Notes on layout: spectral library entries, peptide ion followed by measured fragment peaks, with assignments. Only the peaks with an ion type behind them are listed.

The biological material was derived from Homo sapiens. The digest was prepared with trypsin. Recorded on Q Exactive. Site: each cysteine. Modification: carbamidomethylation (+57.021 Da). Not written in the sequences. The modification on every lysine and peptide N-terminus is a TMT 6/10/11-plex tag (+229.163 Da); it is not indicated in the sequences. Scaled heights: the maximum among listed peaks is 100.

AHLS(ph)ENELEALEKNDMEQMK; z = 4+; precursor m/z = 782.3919
  mz:102.055 ab:8.2 = E immonium
  mz:104.053 ab:9.7 = M immonium
  mz:110.071 ab:20.3 = H immonium
  mz:230.169 ab:27.4 = whole tag
  mz:301.208 ab:4.9 = b1
  mz:310.688 ab:8.4 = b4-98^2+
  mz:375.206 ab:11.6 = b5-98^2+
  mz:376.274 ab:28.4 = y1
  mz:432.230 ab:43.1 = b6-98^2+
  mz:438.264 ab:19.6 = b2
  mz:481.220 ab:16.4 = b6^2+
  mz:496.751 ab:100.0 = b7-98^2+
  mz:507.314 ab:16.4 = y2
  mz:545.740 ab:47.6 = b7^2+
  mz:551.349 ab:9.9 = b3
  mz:553.294 ab:30.6 = b8-98^2+
  mz:602.279 ab:11.0 = b8^2+
  mz:617.816 ab:27.5 = b9-98^2+
  mz:620.369 ab:6.4 = b4-98
  mz:635.372 ab:15.2 = y3
  mz:653.331 ab:15.0 = b10-98^2+
  mz:666.801 ab:9.4 = b9^2+
  mz:741.392 ab:30.4 = y8^2+
  mz:749.410 ab:8.5 = b5-98
  mz:764.415 ab:12.2 = y4
  mz:796.906 ab:8.9 = y9-18^2+
  mz:805.913 ab:41.8 = y9^2+
  mz:862.454 ab:44.9 = y10^2+
  mz:895.455 ab:13.5 = y5
  mz:897.974 ab:66.3 = y11^2+
  mz:953.485 ab:22.5 = y12-18^2+
  mz:962.492 ab:74.4 = y12^2+
  mz:992.493 ab:9.6 = b7-98
  mz:1019.037 ab:35.5 = y13^2+
  mz:1124.522 ab:8.0 = y7
P(correct): 0.99

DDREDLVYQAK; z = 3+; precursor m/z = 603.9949
  mz:102.055 ab:3.0 = E immonium
  mz:230.169 ab:24.6 = whole tag
  mz:292.128 ab:3.6 = internal YQ
  mz:345.194 ab:11.9 = b1
  mz:376.273 ab:26.2 = y1
  mz:430.698 ab:100.0 = b5^2+
  mz:447.310 ab:33.6 = y2
  mz:487.241 ab:22.4 = b6^2+
  mz:536.774 ab:20.5 = b7^2+
  mz:558.345 ab:9.3 = y3-17
  mz:575.368 ab:24.1 = y3
  mz:618.303 ab:17.4 = b8^2+
  mz:675.879 ab:10.9 = y9^2+
  mz:682.334 ab:20.5 = b9^2+
  mz:733.389 ab:25.0 = y10^2+
  mz:738.430 ab:29.5 = y4
  mz:843.362 ab:17.6 = b5-17
  mz:950.583 ab:20.9 = y6
  mz:956.440 ab:10.4 = b6-17
P(correct): 0.99